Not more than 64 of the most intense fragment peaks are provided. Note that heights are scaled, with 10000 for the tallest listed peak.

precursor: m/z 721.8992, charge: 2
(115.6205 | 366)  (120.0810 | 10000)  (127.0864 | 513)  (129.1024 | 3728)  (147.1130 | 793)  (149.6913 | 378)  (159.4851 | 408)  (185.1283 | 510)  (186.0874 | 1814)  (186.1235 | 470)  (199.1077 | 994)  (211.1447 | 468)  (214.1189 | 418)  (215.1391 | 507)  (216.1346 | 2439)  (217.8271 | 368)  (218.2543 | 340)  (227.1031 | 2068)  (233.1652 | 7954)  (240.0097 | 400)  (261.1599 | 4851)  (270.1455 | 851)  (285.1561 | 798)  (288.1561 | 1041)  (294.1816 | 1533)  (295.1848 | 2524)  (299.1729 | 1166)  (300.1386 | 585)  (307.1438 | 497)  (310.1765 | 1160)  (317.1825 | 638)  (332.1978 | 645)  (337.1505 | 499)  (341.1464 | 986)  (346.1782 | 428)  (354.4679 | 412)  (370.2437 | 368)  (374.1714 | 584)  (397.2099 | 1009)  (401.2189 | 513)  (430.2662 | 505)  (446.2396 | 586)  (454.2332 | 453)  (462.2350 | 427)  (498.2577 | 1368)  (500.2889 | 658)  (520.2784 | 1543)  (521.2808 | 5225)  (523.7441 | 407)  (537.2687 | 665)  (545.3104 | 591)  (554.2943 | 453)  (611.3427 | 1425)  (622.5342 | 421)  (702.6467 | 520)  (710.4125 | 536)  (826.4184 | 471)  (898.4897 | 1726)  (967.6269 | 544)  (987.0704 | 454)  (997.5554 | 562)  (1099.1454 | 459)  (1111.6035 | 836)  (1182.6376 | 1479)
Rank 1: FLANVSTVLTSKY
Chance of being right: 99%
Competing matches: none close
Chemical formula: C67H107N15O20
Calculated mass: 1441.7817 Da
Explained intensity: 59%
Backbone bonds with an ion: 9 of 12
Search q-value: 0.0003
Protein match: Hemoglobin subunit alpha (HBA, P01966)
Observed mass: 1441.784 Da
Cleavage: one end was not made by the enzyme
Labelled peaks:
y2 310.1765
y3 397.2099
y4 498.2577
y5 611.3427
y6 710.4125
y8 898.4897
y9 997.5554
y10 1111.6035
y11 1182.6376
b2 261.1599
b3 332.1978
b4 446.2396
b5 545.3104
a2 233.1652
internal-LA 185.1283
internal-AN 186.0874
internal-NV-CO 186.1235
internal-NV 214.1189
internal-LT 215.1391
internal-SK 216.1346
internal-VST-H2O 270.1455
internal-ANV 285.1561
internal-VST 288.1561
internal-LAN 299.1729
internal-TSK 317.1825
internal-LTSK 430.2662
F immonium 120.0810

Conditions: The sample originates from Homo sapiens. Recorded for this sample: strain: TC-71; material: extracellular vesicles from cell culture medium; health: Ewing sarcoma; medium: IMDM with 10% vesicle-depleted fetal bovine serum; time: 24 h conditioning; extract: RIPA lysate, tryptic digest. Enzyme used for proteolysis: trypsin. The instrument used was Q Exactive.